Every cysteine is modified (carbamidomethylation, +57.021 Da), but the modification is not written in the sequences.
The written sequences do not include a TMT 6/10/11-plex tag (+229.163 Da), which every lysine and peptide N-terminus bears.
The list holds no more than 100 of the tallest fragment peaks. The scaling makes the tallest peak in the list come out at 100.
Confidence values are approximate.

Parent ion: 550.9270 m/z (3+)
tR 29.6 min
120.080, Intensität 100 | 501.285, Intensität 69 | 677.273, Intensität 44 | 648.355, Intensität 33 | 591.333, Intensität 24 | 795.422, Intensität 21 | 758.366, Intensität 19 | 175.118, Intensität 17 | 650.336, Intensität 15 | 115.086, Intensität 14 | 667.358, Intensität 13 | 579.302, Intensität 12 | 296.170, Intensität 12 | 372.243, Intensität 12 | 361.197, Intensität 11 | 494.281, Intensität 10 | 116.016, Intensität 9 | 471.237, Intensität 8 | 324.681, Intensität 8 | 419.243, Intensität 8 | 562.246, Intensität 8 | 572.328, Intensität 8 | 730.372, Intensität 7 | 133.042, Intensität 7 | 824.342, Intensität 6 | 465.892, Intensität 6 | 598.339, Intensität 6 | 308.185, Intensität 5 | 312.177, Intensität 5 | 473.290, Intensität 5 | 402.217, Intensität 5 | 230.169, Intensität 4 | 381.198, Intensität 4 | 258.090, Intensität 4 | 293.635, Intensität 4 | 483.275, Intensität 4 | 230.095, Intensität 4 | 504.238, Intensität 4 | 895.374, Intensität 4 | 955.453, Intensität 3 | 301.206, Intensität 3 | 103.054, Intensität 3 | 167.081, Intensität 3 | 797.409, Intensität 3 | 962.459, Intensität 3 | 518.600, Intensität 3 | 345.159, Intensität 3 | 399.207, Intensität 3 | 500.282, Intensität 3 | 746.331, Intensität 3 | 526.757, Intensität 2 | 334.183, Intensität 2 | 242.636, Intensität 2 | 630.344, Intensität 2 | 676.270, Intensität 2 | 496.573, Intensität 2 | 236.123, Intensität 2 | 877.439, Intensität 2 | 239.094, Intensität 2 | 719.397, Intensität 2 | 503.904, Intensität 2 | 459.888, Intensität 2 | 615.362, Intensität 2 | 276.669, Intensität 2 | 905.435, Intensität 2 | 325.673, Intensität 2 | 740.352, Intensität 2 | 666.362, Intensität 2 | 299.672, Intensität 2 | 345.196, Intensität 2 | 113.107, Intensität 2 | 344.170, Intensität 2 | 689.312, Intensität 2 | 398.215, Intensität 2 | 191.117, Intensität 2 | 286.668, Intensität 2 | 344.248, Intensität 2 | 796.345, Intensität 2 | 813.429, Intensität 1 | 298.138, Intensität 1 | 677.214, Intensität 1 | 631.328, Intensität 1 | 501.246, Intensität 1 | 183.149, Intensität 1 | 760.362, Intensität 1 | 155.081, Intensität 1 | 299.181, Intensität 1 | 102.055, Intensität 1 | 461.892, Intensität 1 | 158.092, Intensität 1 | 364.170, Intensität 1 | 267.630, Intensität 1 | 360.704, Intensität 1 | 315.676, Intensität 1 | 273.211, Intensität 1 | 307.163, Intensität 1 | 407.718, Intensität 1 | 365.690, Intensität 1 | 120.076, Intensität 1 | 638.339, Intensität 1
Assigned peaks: 102.06 is imm. E, 120.08 is imm. F, 133.04 is imm. C(cam), 155.08 is int(GP), 158.09 is y1-NH3, 175.12 is y1, 230.10 is int(PC-CO), 230.17 is intact tag, 258.09 is int(PC), 273.21 is a1, 296.17 is y5-H3PO4^2, 298.14 is int(AEP), 301.21 is b1, 312.18 is y2, 324.68 is y6-H3PO4^2, 344.25 is a2, 345.16 is y5^2, 372.24 is b2, 381.20 is y3-H3PO4, 398.22 is y7-H3PO4^2, 473.29 is a3, 483.28 is b3-H2O, 494.28 is y4-H3PO4, 501.29 is b3, 526.76 is y9-H3PO4^2, 591.33 is y5-H3PO4, 598.34 is b4, 648.36 is y6-H3PO4, 689.31 is y5, 730.37 is a5, 740.35 is b5-H2O, 746.33 is y6, 758.37 is b5, 795.42 is y7-H3PO4, 877.44 is a6, 905.44 is b6, 955.45 is y8-H3PO4, 962.46 is b7
Top candidate: AAEPCFGPLS[+79.9663]HR
Confidence: very high, 99%
Modified residues: phosphorylation on S10
Formula: C66[13C]4H109N19[15N]O22PS
Precursor mass error: +0.2 ppm
Explained intensity: 61%
Cleavages seen: 9 of 11
Protein match: Tmem54 protein (tmem54b, A3KP00)
Residues: 202-213
Organism: Danio rerio
Precursor neutral mass: 1649.759 Da
Residues whose order the peaks leave open: P8-S10

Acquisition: Biological source: Danio rerio. Sample details: material: liver; extract: IMAC phosphopeptide enrichment; tmt mix: wild type and elovl6 knockout livers. Proteins were cut into peptides with trypsin. Run on Q Exactive Plus, fragmented with HCD.